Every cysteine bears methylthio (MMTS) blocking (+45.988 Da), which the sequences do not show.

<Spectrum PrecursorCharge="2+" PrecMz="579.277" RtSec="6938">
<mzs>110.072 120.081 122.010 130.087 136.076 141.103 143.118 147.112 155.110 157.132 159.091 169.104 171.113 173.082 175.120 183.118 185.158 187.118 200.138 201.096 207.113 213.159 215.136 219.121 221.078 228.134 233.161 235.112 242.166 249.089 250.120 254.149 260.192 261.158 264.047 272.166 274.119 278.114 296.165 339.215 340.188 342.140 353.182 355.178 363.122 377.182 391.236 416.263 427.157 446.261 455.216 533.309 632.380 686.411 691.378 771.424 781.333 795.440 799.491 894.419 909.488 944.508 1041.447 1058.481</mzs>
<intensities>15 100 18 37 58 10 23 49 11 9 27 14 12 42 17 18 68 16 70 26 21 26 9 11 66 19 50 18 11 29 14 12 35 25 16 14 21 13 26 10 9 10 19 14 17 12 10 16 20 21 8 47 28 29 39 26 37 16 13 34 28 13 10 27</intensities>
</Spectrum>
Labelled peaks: {"y1-NH3": 130.087, "Y immonium": 136.076, "y1": 147.112, "W immonium": 159.091, "a2": 221.078, "y2": 260.192, "b3": 363.122, "internal NYV": 377.182, "y4": 533.309, "y5": 632.380, "y6": 795.440, "y7": 909.488, "y8-NH3": 1041.447, "y8": 1058.481}
Call: VCNYVSWIK, probability 99%
PTMs: only the fixed ones | Chemical formula: C53H80N12O13S2 | Calculated monoisotopic mass: 1156.5409 Da | Intensity explained: 29% | Bond coverage: 7 of 8 | Measured neutral mass: 1156.539 Da | Residues the ladder does not order: S6-W7

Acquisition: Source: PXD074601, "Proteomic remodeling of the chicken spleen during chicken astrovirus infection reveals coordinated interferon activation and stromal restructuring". This sample is of Gallus gallus origin. Sample conditions: strain: specific-pathogen-free White Leghorn; material: spleen; time: 4 days post-infection. enzyme=trypsin. Measurements were performed with Q Exactive as the instrument.